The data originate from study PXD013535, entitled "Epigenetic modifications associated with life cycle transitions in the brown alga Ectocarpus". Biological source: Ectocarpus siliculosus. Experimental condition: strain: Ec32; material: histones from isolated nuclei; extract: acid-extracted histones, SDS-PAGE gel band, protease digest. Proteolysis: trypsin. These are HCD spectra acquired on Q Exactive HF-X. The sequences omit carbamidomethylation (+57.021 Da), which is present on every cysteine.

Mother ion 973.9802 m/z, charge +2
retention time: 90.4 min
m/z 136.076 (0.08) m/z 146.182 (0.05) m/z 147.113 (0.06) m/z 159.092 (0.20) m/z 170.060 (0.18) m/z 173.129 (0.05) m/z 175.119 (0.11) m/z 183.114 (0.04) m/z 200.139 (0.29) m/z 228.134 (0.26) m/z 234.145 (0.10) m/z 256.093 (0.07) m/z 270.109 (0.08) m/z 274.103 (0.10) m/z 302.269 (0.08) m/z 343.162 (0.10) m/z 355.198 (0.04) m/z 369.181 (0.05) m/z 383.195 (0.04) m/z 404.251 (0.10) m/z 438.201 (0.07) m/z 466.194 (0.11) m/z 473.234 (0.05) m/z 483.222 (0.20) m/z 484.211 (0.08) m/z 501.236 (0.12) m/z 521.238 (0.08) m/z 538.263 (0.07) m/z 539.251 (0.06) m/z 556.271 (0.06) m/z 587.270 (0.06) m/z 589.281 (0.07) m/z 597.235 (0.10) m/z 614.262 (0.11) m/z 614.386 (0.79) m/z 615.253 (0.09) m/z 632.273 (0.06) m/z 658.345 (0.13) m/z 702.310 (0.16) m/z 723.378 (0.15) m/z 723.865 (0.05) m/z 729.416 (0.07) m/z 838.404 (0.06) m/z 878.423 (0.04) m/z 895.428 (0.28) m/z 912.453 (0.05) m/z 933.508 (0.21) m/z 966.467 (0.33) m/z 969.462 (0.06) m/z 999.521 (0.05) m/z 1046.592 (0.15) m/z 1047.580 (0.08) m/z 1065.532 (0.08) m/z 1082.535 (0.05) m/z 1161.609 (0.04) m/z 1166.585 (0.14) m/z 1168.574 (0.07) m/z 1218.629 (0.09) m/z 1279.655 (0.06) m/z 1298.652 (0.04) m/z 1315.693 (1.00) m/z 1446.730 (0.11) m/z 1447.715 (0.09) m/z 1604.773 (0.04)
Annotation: y1 = 147.11, y2 = 234.15, y4 = 404.25, y6 = 614.39, y7 = 729.42, y9 = 933.51, y10 = 1046.59, y11 = 1161.61, y12 = 1218.63, y13 = 1315.69, y13(2+) = 658.35, y14 = 1446.73, y14(2+) = 723.87, b2 = 228.13, b3 = 343.16, b5 = 501.24, b6 = 632.27, y13-NH3 = 1298.65, b5-H2O = 483.22, b5-NH3 = 484.21, b6-H2O = 614.26, b6-NH3 = 615.25, a2 = 200.14, a5 = 473.23, DGT-H2O internal = 256.09, PGD internal = 270.11, DGT internal = 274.10, PGDI internal = 383.20
Leading candidate: NLDGTMPGDIGFDPLGLSK - firm, 99%
PTMs: none
Chemical formula: C85H135N21O29S
Precursor mass error: +0.2 ppm
Species: Ectocarpus siliculosus
Measured neutral mass: 1945.946 Da
Cleavage: one end was not made by the enzyme
Order not shown by the fragments: N1-L2, G4-T5, G11-F12, P14-L15, G16-L17